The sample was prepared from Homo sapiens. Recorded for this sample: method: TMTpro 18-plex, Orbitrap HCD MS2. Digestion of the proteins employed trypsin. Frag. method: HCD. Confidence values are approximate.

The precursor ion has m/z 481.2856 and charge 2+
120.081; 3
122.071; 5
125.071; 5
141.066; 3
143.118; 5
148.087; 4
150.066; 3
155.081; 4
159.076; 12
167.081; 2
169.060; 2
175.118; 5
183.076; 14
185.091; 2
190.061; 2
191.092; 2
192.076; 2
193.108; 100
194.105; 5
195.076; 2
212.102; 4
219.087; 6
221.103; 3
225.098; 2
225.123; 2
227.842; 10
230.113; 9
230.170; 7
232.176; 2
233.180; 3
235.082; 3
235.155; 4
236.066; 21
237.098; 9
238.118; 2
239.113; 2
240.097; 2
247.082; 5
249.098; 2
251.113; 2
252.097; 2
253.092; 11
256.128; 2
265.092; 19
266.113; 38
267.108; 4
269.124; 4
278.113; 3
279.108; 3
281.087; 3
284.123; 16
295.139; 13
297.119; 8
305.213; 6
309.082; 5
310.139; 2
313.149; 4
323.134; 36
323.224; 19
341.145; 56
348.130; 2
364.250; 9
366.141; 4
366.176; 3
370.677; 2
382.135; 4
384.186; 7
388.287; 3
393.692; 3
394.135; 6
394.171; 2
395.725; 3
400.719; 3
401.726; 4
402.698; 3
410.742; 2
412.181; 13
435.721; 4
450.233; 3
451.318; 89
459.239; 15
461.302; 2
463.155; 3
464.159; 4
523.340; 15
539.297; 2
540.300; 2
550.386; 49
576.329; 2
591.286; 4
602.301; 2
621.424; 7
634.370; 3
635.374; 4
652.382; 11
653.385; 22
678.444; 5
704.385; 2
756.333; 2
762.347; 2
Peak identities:
ion	m/z
a2	159.08
b2-H2O	169.06
a3	256.13
b3-H2O	266.11
b3	284.12
whole tag	305.21
a4	313.15
b4-H2O	323.13
b4	341.15
a5	384.19
b5-H2O	394.17
b5	412.18
y1	451.32
y2	550.39
y3	621.42
y4	678.44
Best candidate: ADPGAVK(tmtpro)
Confidence: 80%
Precursor neutral mass: 960.557 Da